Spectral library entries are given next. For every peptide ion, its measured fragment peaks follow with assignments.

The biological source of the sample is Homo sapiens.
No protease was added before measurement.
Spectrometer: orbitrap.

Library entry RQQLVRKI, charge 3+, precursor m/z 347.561
120.081, 14.6
129.103, 29.4
136.062, 14.6
157.109, 18.0
175.119, 11.4
197.129, 10.1
240.146, 9.7
268.141, 17.8 = b2-17
285.168, 56.1 = b2
302.194, 54.3
314.837, 26.6
384.273, 11.2 = int(VRK)
385.231, 23.6 = a3
391.244, 13.6 = b6(2+)
391.737, 16.1
396.200, 24.1 = b3-17
399.272, 14.7 = y3-17
399.757, 9.5
402.283, 14.2
403.223, 15.1
413.226, 79.5 = b3
416.299, 30.6 = y3
452.756, 10.3
464.260, 11.9
477.294, 17.3
479.283, 10.1
481.289, 14.0
498.348, 19.0
513.338, 15.7
515.368, 100.0 = y4
526.310, 11.4 = b4
628.451, 37.1 = y5
693.385, 10.3
764.451, 14.3 = b6-17
799.490, 60.8
892.538, 22.7
909.560, 36.9
927.586, 55.2
994.666, 10.9
1023.646, 16.6
Match probability: 0.99

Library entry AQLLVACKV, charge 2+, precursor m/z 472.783
120.081, 41.7
129.103, 100.0
132.102, 16.1
133.086, 12.5
155.082, 5.9
166.050, 13.5
173.129, 5.9
183.077, 35.9 = b2-17
185.165, 8.0
197.129, 7.1
199.181, 13.0
200.103, 74.3 = b2
201.124, 6.3
213.160, 11.5
227.176, 23.4
228.135, 6.7
232.112, 32.1
242.151, 6.7
246.182, 20.8 = y2
253.167, 6.4
271.144, 12.9
303.149, 9.7 = int(ACK)
313.187, 16.0 = b3
326.244, 10.8 = int(LLV)
329.102, 20.1
341.218, 6.0
349.191, 18.4 = y3
420.229, 29.5 = y4
500.291, 6.1
519.297, 21.3 = y5
582.271, 10.6
583.256, 7.4
632.381, 12.8 = y6
716.450, 27.9
725.453, 6.9
745.466, 19.0 = y7
803.428, 6.1
827.484, 11.9 = b8
844.506, 18.8
943.463, 6.3
Match probability: 0.99

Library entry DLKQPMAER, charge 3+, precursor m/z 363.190
120.081, 11.6
129.103, 47.6
132.102, 33.5
136.076, 36.3
158.093, 9.4 = y1-17
173.092, 7.6
175.120, 38.8 = y1
197.129, 17.8
201.124, 24.2 = a2
243.135, 11.5
290.078, 6.5
304.163, 7.9 = y2
345.233, 11.4
357.215, 8.3 = b3
375.200, 56.0 = y3
423.734, 14.5
430.241, 7.3
467.263, 11.3 = b4-18
485.274, 27.3 = b4
506.240, 15.8 = y4
527.294, 10.5
537.303, 8.1
545.352, 11.9
603.294, 26.7 = y5
605.284, 8.1
609.309, 17.2
628.402, 15.4
656.394, 24.9
665.370, 6.5
710.447, 16.6
714.323, 8.6 = y6-17
727.471, 90.9
753.484, 9.1
755.467, 20.0
798.508, 100.0
826.502, 53.6
889.462, 7.9
927.550, 52.4
949.557, 7.7
955.546, 58.4
Match probability: 0.99